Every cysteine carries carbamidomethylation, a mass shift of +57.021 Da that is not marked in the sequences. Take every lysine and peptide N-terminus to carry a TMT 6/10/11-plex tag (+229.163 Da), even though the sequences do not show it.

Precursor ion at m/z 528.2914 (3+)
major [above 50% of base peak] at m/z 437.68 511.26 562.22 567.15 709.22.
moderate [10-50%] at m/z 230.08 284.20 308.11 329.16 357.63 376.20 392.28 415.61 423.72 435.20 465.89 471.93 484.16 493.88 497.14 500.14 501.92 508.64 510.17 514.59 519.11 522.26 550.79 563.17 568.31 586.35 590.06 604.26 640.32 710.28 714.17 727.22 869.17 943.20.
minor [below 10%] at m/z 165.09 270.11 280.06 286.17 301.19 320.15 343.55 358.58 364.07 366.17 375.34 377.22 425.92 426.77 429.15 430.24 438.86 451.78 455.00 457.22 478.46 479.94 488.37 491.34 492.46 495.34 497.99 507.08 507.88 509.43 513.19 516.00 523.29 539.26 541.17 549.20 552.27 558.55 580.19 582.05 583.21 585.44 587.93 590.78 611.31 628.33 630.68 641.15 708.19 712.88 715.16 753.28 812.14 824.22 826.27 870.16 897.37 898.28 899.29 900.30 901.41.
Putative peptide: VTHFCFWK
Estimated probability: 0.99
Alternative assignments: none found
Formula: C71[13C]8H113N15[15N]2O15S
Calculated mass: 1581.8532 Da
Share of listed intensity explained: 50%
Bonds covered: 6 of 7
Source protein: SEC14 domain and spectrin repeat-containing protein 1 (Sestd1, Q80UK0)
Protein positions: 108-115
Observed mass: 1581.852 Da
Order not shown by the fragments: T2-H3
Ion assignments:
  376.20 y1
  562.22 y2
  709.22 y3
  869.17 y4
  435.20 y4(2+)
  508.64 y5(2+)
  329.16 b1
  567.15 b3
  284.20 b3(2+)
  714.17 b4
  357.63 b4(2+)
  437.68 b5(2+)
  511.26 b6(2+)
  604.26 b7(2+)
  549.20 b3-18
  539.26 a3
  522.26 prec-18(3+)
  377.22 y1+i
  563.17 y2+i
  568.31 b3+i
  710.28 y3+i
  715.16 b4+i
  870.16 y4+i

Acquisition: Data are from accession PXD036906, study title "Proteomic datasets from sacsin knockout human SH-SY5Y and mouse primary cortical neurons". The sample under study is from Mus musculus. The peptides result from digestion with trypsin. Note that fragmentation was by CID. Expect fragment mass errors of up to 0.5 m/z.